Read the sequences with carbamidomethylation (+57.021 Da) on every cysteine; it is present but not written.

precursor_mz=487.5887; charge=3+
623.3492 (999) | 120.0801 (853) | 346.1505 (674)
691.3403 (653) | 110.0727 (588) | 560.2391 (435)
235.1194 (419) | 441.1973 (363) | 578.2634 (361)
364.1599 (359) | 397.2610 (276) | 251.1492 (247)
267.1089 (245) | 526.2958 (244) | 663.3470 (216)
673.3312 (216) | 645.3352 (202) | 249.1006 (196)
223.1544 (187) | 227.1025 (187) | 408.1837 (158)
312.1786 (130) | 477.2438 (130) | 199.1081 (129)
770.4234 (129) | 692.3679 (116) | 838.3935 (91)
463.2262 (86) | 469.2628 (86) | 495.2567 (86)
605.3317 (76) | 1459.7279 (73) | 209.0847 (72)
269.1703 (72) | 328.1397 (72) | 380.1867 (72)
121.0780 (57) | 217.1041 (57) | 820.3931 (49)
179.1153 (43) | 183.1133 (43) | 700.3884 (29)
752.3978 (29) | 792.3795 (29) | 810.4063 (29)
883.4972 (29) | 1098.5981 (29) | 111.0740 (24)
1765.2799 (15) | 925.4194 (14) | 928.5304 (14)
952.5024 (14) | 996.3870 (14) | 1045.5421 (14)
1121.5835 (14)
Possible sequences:
1. HPEVDLFPEHLK: near certain, 99%
Chemical formula: C68H101N17O19 | Precursor error: -1.2 ppm | Intensity explained: 84% | Bond coverage: 8 of 11 | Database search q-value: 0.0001 | Measured neutral mass: 1459.744 Da | Order not fixed by the main ion series: H1-P2, H10-K12
Identified fragments:
  623.3492 y5
  120.0801 imm. F
  346.1505 b3-H2O
  691.3403 b6
  110.0727 imm. H
  560.2391 b5-H2O
  235.1194 b2
  441.1973 int PEVD
  578.2634 b5
  364.1599 b3
  397.2610 y3
  251.1492 int HL
  267.1089 int EH
  526.2958 y4
  663.3470 a6
  673.3312 b6-H2O
  223.1544 int HL-CO
  227.1025 int PE
  312.1786 y5²⁺
  477.2438 int PEHL
  199.1081 int PE-CO
  770.4234 y6
  838.3935 b7
  463.2262 b4
  605.3317 y5-H2O
  217.1041 b2-H2O
  820.3931 b7-H2O
  752.3978 y6-H2O
  883.4972 y7

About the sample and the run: Sample conditions: organism: Physcomitrella patens. The proteins underwent trypsin digestion. Note that the instrument was TripleTOF 5600.